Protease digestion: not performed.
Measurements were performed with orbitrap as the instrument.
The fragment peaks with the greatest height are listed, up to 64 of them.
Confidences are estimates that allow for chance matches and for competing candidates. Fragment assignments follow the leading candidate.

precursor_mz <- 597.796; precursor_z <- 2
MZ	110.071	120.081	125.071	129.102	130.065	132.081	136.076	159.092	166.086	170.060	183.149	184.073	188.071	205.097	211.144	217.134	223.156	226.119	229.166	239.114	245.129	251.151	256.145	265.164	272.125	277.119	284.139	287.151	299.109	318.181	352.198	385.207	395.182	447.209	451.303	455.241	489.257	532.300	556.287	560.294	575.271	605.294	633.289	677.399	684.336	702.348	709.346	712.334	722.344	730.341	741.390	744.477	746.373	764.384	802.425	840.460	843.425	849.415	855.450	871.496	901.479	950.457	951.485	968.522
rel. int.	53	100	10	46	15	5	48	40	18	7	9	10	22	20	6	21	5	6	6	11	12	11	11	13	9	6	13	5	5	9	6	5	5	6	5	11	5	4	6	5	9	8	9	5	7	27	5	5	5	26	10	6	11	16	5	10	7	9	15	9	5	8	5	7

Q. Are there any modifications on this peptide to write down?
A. No, nothing to report.

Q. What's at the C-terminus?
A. Tryptophan, written W.

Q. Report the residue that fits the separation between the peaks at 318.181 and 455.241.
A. The residue matching the gap of 137.060 is histidine (H), residue mass 137.059.

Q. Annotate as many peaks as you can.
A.
- 110.071: imm(H)
- 120.081: imm(F)
- 159.092: imm(W)
- 205.097: y1
- 217.134: a2
- 245.129: b2
- 318.181: y2
- 352.198: int. THL
- 395.182: int. WAH
- 447.209: int. AHTH
- 455.241: y3
- 489.257: int. HTHL
- 556.287: y4
- 722.344: b6-H2O
- 730.341: int. PWAHTH
- 746.373: y6-H2O
- 764.384: y6
- 950.457: y7

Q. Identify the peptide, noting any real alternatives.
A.
1. FPWAHTHLW, near certain

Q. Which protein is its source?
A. GDH/6PGL endoplasmic bifunctional protein (H6PD, O95479), residues 609 to 617.